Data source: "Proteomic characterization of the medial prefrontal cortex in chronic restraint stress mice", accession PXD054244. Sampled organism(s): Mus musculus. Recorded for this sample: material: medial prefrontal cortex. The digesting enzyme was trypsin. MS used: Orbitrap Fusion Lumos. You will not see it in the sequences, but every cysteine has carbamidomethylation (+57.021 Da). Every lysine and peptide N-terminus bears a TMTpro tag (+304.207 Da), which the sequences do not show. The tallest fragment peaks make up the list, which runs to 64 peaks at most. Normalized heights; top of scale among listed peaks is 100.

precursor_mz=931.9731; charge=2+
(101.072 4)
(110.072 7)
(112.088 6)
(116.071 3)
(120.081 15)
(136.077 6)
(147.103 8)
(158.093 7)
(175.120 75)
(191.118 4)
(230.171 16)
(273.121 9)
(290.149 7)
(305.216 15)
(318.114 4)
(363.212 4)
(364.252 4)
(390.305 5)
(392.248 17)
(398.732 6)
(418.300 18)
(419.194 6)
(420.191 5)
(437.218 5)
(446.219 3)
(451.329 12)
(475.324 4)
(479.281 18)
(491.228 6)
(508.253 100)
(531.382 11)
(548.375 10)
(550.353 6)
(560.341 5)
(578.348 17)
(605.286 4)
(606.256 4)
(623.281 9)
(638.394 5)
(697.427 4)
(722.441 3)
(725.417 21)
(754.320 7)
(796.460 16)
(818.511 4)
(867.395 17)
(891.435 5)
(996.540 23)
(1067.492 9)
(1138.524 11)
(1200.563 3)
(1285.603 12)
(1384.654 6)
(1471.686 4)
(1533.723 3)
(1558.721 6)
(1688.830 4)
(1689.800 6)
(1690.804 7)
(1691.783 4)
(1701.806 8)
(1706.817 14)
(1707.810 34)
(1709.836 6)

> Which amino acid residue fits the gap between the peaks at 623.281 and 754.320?
With a residue mass of 131.040, methionine (M) matches the gap of 131.039.

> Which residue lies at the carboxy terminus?
R, that is, arginine.

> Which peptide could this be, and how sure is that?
{"SSVFAAEIMDAFDR": "confident"}

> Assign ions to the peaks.
112.09 immonium R-NH3; 120.08 immonium F; 158.09 y1-NH3; 175.12 y1; 273.12 y2-NH3; 290.15 y2; 305.22 tag ion; 318.11 int(MDA); 364.25 a1; 392.25 b1; 419.19 int(FAAE); 420.19 y3-NH3; 437.22 y3; 479.28 b2; 491.23 y4-NH3; 508.25 y4; 550.35 a3; 560.34 b3-H2O; 578.35 b3; 606.26 y5-NH3; 623.28 y5; 697.43 a4; 725.42 b4; 754.32 y6; 796.46 b5; 867.40 y7; 996.54 b7; 1067.49 y9; 1138.52 y10; 1285.60 y11; 1384.65 y12; 1471.69 y13; 1688.83 b13

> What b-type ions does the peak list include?
b1, b2, b3, b4, b5, b7 and b13.